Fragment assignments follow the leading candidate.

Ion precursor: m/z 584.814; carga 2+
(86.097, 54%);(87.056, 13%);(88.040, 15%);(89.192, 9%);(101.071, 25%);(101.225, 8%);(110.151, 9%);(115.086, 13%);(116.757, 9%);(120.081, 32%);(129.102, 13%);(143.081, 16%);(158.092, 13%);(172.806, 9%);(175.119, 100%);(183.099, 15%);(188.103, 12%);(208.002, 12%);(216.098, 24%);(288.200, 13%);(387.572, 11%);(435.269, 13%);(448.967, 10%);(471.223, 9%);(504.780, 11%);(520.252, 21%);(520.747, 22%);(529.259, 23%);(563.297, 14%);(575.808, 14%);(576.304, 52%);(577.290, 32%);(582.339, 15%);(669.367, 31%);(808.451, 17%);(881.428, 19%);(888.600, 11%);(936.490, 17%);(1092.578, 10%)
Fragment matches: 175.119: y1+ | 86.097: L/I immonium | 576.304: p-NH3++ | 120.081: F immonium | 669.367: y5+ | 101.071: Q immonium | 216.098: b2+ | 881.428: b7+ | 808.451: y6-NH3+ | 936.490: y7-NH3+ | 582.339: y4+ | 575.808: p-H2O++ | 288.200: y2+ | 158.092: y1-NH3+ | 87.056: a1+ | 435.269: y3+ | 188.103: a2+
Match: NTQRSFFLR
Confidence in the match: 99%
Modified residues: none; Molecular formula: C52H81N17O14; Calculated mass: 1167.6149 Da; Protein: Hypoxia-inducible factor 1-alpha (HIF1A, Q16665); Location: 162-170; Order not fixed by the main ion series: N1-T2, Q3-R4

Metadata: Sample source (organism): Homo sapiens. Conditions of this sample: material: kidney tumour tissue; clinical group: renal cell carcinoma; extract: HLA class I immunopeptides (W6/32 immunoprecipitation); fraction: 3. No digest: the peptides were measured without adding a protease. The spectra were recorded on Q Exactive HF.